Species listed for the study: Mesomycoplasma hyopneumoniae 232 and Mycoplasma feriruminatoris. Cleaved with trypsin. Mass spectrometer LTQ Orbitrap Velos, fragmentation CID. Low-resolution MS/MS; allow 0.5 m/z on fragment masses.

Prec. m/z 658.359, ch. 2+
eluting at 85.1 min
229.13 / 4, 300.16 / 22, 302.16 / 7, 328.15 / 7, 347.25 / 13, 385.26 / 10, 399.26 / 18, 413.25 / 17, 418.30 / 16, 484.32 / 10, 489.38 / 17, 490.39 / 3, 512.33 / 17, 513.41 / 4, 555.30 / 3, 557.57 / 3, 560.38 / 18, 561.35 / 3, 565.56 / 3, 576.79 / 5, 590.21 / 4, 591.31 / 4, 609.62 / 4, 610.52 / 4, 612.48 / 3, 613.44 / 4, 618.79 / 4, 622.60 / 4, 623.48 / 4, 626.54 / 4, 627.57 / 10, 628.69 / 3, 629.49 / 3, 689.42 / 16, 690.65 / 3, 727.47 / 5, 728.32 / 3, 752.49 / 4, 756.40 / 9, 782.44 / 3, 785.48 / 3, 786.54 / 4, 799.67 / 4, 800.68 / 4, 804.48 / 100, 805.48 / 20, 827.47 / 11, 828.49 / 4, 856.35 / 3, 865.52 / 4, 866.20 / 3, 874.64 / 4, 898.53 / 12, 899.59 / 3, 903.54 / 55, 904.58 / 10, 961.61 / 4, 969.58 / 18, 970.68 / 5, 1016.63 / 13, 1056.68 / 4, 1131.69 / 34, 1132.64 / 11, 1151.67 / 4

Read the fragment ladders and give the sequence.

Converting the precursor at m/z 658.359 (2+) to neutral mass gives 1314.703 Da.

The y ladder begins at 19.018 (water plus a proton) and is read from the C-terminus:
y ion 347.25: +328.23 = a gap, left open
y ion 418.30: +71.05 = A
y ion 489.38: +71.08 = A
y ion 560.38: +71.00 = A
y ion 689.42: +129.04 = E
y ion 804.48: +115.06 = D
y ion 903.54: +99.06 = V
y ion 1016.63: +113.09 = L/I
y ion 1131.69: +115.06 = D
Gap from the last y ion to MH+: 184.02 = a gap (could be A + L/I, or P + S, in either order)

b-ion series, N-terminus onward, starting at 1.007 (a proton):
b ion 300.16: +299.15 = a gap (could be L/I + W, in either order)
b ion 413.25: +113.09 = L/I
b ion 512.33: +99.08 = V
b ion 756.40: +244.07 = a gap (could be D + E, or F + P, or L/I + M, or M(+15.99) + P, in either order)
b ion 827.47: +71.07 = A
b ion 898.53: +71.06 = A
b ion 969.58: +71.05 = A
b ion 1056.68: +87.10 = S
Delta mass, final b ion to full peptide (MH+ minus water): 241.02 = a gap (could be K/Q + L/I, in either order)

Result: [184.02 Da]DLVDEAAAS[241.02 Da], incomplete where a mass is shown. Read L as L or I.

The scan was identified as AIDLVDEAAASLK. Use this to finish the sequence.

The gap of 184.02 is AI, calculated 184.121.
The gap of 241.02 is LK, calculated 241.179.
The whole peptide comes to 1314.703 Da, against 1314.703 measured.

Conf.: 0.99
Assigned peaks: {"b3": 300.16, "y3": 347.25, "a4": 385.26, "b4": 413.25, "y4": 418.30, "a5": 484.32, "y5": 489.38, "y5 13C": 490.39, "b5": 512.33, "b5 13C": 513.41, "y6": 560.38, "y6 13C": 561.35, "y7": 689.42, "b7": 756.40, "y8-H2O": 786.54, "y8": 804.48, "y8 13C": 805.48, "b8": 827.47, "b8 13C": 828.49, "b9": 898.53, "b9 13C": 899.59, "y9": 903.54, "y9 13C": 904.58, "b10": 969.58, "b10 13C": 970.68, "y10": 1016.63, "b11": 1056.68, "y11": 1131.69, "y11 13C": 1132.64, "b12-H2O": 1151.67}